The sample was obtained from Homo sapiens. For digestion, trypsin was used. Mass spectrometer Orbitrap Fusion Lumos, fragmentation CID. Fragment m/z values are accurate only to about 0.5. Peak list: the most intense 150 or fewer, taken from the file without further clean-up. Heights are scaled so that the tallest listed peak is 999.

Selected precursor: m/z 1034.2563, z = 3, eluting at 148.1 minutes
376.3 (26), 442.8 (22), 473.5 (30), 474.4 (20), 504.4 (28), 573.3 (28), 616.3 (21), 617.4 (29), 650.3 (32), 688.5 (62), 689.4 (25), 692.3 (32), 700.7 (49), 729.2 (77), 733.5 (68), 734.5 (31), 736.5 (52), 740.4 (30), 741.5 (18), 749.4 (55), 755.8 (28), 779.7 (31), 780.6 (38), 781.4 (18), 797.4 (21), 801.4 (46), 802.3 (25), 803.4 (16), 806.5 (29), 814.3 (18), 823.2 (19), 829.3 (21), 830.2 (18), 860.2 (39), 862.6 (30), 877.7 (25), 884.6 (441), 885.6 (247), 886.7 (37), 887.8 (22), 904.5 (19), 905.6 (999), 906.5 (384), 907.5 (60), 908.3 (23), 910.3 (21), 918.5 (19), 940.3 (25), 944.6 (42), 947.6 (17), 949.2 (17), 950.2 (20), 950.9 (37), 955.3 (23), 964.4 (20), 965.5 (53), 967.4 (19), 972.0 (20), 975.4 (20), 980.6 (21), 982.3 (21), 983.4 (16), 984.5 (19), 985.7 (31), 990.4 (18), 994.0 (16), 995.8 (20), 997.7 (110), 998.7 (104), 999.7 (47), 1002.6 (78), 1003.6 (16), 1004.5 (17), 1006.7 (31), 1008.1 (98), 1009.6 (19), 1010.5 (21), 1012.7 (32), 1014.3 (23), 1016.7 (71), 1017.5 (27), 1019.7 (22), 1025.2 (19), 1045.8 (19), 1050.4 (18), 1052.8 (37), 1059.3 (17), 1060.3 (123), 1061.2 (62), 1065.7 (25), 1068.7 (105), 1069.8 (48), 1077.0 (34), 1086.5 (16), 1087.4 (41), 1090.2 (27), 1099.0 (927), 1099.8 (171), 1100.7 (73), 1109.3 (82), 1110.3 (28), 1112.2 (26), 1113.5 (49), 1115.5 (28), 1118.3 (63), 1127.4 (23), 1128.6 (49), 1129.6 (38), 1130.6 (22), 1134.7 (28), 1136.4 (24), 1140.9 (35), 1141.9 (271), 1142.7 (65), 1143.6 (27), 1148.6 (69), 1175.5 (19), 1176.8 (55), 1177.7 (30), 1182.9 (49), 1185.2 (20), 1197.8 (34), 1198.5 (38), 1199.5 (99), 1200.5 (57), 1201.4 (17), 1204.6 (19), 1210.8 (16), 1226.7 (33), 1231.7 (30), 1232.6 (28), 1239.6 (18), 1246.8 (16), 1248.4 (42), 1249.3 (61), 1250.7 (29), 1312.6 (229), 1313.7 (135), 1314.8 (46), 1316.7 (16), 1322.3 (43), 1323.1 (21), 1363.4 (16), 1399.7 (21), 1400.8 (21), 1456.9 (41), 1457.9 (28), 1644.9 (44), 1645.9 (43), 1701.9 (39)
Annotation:
376.3,y1
504.4,y2
617.4,y3
688.5,y4
884.6,y6
997.7,y7
1068.7,y8
1231.7,y9
1099.0,y19++
650.3,b4
749.4,b5
806.5,b6
905.6,b7
1002.6,b8
1644.9,b14
1701.9,b15
1109.3,b20++
980.6,y7-NH3
1008.1,b18-H2O++
689.4,y4 isotope
885.6,y6 isotope
906.5,b7 isotope
1003.6,b8 isotope
1069.8,y8 isotope
1232.6,y9 isotope
1645.9,b14 isotope
Rank 1: (tmt)-SYAVVGVPPDIM(ox)GIGPAYAIPVALQK(tmt) (high, 99%)
Modified residues: a TMT 6/10/11-plex tag on the N-terminus, oxidation on M12 and a TMT 6/10/11-plex tag on K26; Monoisotopic mass: 3099.7448 Da; Explained intensity: 46%; Cleavages seen: 15 of 25; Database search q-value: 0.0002; Protein: 3-ketoacyl-CoA thiolase, peroxisomal (ACAA1, P09110); Species: Homo sapiens; Precursor neutral mass: 3099.747 Da; Order not fixed by the main ion series: S1-V4, P9-I14, P16-A17, P21-V22